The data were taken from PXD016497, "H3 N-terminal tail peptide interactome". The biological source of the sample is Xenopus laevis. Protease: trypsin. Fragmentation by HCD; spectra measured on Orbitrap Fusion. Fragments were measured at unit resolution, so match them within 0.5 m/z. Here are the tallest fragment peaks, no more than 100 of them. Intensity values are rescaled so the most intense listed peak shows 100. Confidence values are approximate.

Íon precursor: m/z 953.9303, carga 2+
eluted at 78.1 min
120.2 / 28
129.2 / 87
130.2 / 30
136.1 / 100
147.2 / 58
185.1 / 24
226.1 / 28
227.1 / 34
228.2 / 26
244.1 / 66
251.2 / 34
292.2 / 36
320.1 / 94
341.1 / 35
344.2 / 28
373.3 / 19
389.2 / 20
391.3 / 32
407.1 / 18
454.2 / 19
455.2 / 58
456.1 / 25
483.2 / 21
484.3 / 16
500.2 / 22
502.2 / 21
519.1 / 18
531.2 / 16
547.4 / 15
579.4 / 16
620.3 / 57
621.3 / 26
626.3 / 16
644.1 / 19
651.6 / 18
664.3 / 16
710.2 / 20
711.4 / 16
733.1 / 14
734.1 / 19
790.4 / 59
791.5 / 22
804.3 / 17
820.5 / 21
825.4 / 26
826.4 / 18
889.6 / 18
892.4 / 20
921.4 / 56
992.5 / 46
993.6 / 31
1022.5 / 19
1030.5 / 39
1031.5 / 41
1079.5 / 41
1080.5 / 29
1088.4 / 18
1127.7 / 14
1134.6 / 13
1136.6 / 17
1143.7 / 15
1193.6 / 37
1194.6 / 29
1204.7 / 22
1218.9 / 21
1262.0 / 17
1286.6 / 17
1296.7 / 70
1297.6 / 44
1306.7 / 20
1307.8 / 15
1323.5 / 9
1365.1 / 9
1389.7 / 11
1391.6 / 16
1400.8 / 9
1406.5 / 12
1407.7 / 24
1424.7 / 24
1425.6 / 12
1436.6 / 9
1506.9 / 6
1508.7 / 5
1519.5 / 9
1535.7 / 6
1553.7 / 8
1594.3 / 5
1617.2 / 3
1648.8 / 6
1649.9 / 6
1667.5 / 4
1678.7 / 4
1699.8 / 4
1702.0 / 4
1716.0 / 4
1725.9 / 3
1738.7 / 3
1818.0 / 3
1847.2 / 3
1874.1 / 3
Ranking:
1. FGDYQCNSAMGITQMLK (0.99)
Modifications: none; Formula: C81H127N21O26S3; Calculated monoisotopic mass: 1905.8423 Da; Precursor error: +2.0 ppm; Residues the ladder does not order: F1-D3, G11-I12, M15-L16
Interpreted peaks:
147.2: y1+
391.3: y3+
519.1: y4+
620.3: y5+
790.4: y7+
921.4: y8+
992.5: y9+
1079.5: y10+
1193.6: y11+
1296.7: y12+
1424.7: y13+
320.1: b3+
483.2: b4+
129.2: y1-H2O+
373.3: y3-H2O+
502.2: y4-NH3+
1407.7: y13-NH3+
292.2: a3+
455.2: a4+
136.1: immonium Y
621.3: y5+ isotope
791.5: y7+ isotope
993.6: y9+ isotope
1080.5: y10+ isotope
1194.6: y11+ isotope
1297.6: y12+ isotope
1425.6: y13+ isotope